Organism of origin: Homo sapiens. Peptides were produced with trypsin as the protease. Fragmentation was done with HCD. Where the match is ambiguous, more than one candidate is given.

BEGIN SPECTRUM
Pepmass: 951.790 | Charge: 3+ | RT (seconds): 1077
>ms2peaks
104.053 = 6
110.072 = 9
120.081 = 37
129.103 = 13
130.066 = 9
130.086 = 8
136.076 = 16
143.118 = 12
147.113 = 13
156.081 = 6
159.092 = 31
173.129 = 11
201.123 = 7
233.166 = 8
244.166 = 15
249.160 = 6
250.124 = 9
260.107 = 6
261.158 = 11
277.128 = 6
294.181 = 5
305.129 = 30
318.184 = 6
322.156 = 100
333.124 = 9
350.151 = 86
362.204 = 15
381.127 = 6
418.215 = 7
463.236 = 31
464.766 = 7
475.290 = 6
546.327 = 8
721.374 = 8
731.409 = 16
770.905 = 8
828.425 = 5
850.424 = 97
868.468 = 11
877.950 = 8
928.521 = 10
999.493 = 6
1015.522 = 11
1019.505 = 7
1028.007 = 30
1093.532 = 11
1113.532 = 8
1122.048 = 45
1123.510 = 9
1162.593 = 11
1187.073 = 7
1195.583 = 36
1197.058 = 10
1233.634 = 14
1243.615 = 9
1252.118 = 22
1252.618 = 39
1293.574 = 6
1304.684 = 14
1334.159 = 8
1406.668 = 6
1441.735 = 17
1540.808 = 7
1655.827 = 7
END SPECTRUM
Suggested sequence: WYLFGMGNEVDVHAAFFHGQALTNK isolated at M+1 (probable)
Elemental formula: C133H186N34O35S
Calculated mass: 2851.3541 Da
Explained intensity: 71%
From protein: Ceruloplasmin (CP, P00450)
Residues: 283-307
Taxon: Homo sapiens
Observed mass: 2852.348 Da (M+1 peak)
Labelled peaks: 104.053 M immonium, 110.072 H immonium, 120.081 F immonium, 129.103 y1-H2O, 130.086 y1-NH3, 136.076 Y immonium, 147.113 y1, 159.092 W immonium, 261.158 y2, 318.184 int. LFG, 322.156 a2, 350.151 b2, 362.204 y3, 463.236 b3, 475.290 y4, 546.327 y5, 721.374 y13^2, 731.409 y7, 770.905 y14^2, 828.425 y15^2, 868.468 y8, 877.950 y16^2, 999.493 y18^2, 1015.522 y9, 1019.505 y19-NH3^2, 1028.007 y19^2, 1093.532 y20^2, 1113.532 y21-NH3^2, 1122.048 y21^2, 1162.593 y10, 1187.073 y22-NH3^2, 1195.583 y22^2, 1233.634 y11, 1243.615 y23-NH3^2, 1252.118 y23^2, 1252.618 y23^2 M+1, 1304.684 y12, 1441.735 y13, 1540.808 y14, 1655.827 y15